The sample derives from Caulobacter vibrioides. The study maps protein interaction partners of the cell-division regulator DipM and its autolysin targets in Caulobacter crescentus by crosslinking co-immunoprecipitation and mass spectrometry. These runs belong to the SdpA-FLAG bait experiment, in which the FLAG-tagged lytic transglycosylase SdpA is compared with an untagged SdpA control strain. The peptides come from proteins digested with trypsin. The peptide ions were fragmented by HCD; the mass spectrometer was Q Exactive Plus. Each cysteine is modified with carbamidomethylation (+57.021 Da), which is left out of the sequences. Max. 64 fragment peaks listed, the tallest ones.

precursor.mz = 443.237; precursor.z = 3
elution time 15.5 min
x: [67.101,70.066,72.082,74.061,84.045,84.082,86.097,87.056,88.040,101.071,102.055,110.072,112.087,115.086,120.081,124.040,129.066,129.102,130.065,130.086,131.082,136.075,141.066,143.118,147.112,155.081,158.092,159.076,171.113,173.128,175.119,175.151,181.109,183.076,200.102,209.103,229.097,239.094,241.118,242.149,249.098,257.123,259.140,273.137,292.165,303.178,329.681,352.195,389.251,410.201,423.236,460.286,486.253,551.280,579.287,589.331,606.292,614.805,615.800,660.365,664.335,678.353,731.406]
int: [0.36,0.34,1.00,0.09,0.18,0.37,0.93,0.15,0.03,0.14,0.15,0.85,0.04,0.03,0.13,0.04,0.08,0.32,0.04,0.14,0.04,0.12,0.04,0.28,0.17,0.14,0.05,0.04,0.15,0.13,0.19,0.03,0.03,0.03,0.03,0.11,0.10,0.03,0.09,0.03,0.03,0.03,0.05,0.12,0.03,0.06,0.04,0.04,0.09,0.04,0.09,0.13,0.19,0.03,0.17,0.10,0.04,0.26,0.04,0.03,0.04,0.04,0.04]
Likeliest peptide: AGPDKQAAEALTR
Confidence: 99%
Theoretical neutral mass: 1326.6892 Da | Explained intensity: 36% | Cleavages seen: 7 of 12 | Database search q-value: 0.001 | Organism: Caulobacter vibrioides | Order taken from the database: A1-G2, P3-Q6, L11-T12
Marked peaks: [(86.097, "imm(L/I)"), (84.082, "imm(K-17)"), (70.066, "imm(P)"), (175.119, "y1"), (84.045, "imm(E-18)"), (579.287, "b6-18"), (102.055, "imm(E)"), (101.071, "a2"), (460.286, "y4"), (589.331, "y5"), (389.251, "y3"), (74.061, "imm(T)"), (129.066, "b2"), (158.092, "y1-17"), (259.140, "y2-17"), (112.087, "imm(R-17)"), (731.406, "y7"), (660.365, "y6"), (88.040, "imm(D)")]